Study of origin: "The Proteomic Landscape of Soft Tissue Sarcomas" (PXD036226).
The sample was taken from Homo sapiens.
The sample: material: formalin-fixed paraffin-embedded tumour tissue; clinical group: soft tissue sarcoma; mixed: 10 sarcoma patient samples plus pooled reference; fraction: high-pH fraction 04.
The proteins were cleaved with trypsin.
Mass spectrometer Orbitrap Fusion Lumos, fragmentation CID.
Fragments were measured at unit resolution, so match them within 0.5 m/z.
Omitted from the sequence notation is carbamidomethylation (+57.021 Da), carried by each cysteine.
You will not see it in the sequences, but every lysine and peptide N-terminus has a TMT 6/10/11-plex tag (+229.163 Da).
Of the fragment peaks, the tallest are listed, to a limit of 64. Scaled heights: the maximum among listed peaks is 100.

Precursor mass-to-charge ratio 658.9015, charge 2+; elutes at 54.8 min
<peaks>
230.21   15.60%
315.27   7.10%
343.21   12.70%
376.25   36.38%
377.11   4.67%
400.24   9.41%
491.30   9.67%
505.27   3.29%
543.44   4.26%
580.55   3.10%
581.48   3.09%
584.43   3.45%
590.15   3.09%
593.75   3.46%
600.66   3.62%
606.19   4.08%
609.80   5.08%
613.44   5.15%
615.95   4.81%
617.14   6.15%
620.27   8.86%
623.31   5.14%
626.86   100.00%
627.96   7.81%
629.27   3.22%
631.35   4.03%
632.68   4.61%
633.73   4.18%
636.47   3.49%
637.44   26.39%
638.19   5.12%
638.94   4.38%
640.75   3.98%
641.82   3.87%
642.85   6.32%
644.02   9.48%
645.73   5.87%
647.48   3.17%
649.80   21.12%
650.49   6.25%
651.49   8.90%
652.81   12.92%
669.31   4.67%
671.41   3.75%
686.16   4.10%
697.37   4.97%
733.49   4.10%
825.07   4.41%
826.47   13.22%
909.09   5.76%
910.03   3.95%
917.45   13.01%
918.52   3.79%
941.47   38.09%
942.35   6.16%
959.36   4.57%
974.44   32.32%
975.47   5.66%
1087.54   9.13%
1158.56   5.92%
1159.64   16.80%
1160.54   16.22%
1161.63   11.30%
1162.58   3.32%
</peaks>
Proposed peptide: LGPSIEDK
Match probability: 0.99
Next best: n/a
Modifications: only the fixed ones | Calculated mass: 1315.7753 Da | Bond coverage: 6 of 7 | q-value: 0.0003 | Precursor neutral mass: 1315.788 Da
Assignments: [(376.25, "y1"), (491.30, "y2"), (620.27, "y3"), (733.49, "y4"), (917.45, "y6"), (974.44, "y7"), (343.21, "b1"), (400.24, "b2"), (584.43, "b4"), (697.37, "b5"), (826.47, "b6"), (941.47, "b7"), (315.27, "a1"), (649.80, "precursor-H2O^2+"), (377.11, "y1 isotope"), (918.52, "y6 isotope"), (942.35, "b7 isotope"), (975.47, "y7 isotope")]